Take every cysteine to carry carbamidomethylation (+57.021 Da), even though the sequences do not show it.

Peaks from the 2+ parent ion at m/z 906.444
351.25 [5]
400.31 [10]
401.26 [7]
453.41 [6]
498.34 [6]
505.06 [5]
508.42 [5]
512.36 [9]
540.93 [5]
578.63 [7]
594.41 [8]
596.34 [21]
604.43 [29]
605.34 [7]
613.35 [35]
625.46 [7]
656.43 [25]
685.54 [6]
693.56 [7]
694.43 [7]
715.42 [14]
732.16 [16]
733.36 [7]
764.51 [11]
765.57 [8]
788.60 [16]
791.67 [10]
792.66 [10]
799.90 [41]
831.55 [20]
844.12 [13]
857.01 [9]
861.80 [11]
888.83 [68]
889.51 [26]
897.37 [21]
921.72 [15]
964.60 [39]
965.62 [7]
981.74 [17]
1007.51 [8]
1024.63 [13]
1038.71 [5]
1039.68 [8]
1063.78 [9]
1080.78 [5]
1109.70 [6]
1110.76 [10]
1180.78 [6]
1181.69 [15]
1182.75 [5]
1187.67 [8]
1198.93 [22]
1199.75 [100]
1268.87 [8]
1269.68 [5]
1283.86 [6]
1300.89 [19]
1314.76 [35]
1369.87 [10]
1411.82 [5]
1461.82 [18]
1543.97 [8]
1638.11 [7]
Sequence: VNHFDPSNIYINENK[Label:13C(6)15N(2)]
Probability: 0.99
Calculated mass: 1810.8730 Da | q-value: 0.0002 | From protein: L-threonine dehydratase biosynthetic IlvA (ilvA, Q99SJ1) | Species: Staphylococcus aureus | Neutral mass: 1810.873 Da
Peak assignments:
351.25 [5] [b3]
400.31 [10] [unassigned]
401.26 [7] [unassigned]
453.41 [6] [unassigned]
498.34 [6] [b4]
505.06 [5] [unassigned]
508.42 [5] [y8^2]
512.36 [9] [y4]
540.93 [5] [unassigned]
578.63 [7] [unassigned]
594.41 [8] [b10^2]
596.34 [21] [b5-17]
604.43 [29] [unassigned]
605.34 [7] [unassigned]
613.35 [35] [b5]
625.46 [7] [y5]
656.43 [25] [unassigned]
685.54 [6] [unassigned]
693.56 [7] [b6-17]
694.43 [7] [unassigned]
715.42 [14] [unassigned]
732.16 [16] [unassigned]
733.36 [7] [unassigned]
764.51 [11] [unassigned]
765.57 [8] [unassigned]
788.60 [16] [y6]
791.67 [10] [unassigned]
792.66 [10] [unassigned]
799.90 [41] [y13^2]
831.55 [20] [unassigned]
844.12 [13] [unassigned]
857.01 [9] [y14^2]
861.80 [11] [unassigned]
888.83 [68] [unassigned]
889.51 [26] [unassigned]
897.37 [21] [precursor-18^2]
921.72 [15] [unassigned]
964.60 [39] [unassigned]
965.62 [7] [unassigned]
981.74 [17] [unassigned]
1007.51 [8] [b9-17]
1024.63 [13] [b9]
1038.71 [5] [unassigned]
1039.68 [8] [unassigned]
1063.78 [9] [unassigned]
1080.78 [5] [unassigned]
1109.70 [6] [unassigned]
1110.76 [10] [unassigned]
1180.78 [6] [unassigned]
1181.69 [15] [y10-18]
1182.75 [5] [unassigned]
1187.67 [8] [b10]
1198.93 [22] [unassigned]
1199.75 [100] [y10]
1268.87 [8] [unassigned]
1269.68 [5] [unassigned]
1283.86 [6] [b11-17]
1300.89 [19] [b11]
1314.76 [35] [y11]
1369.87 [10] [unassigned]
1411.82 [5] [unassigned]
1461.82 [18] [y12]
1543.97 [8] [b13]
1638.11 [7] [unassigned]

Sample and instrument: Species of origin: Staphylococcus aureus subsp. aureus str. Newman. Conditions of this sample: strain: Newman; material: cells; medium: chemically defined medium without methionine; treatment: methionine addition after methionine deprivation; dose: 10 mM methionine. Enzyme: trypsin. Fragment tolerance: 0.5 m/z.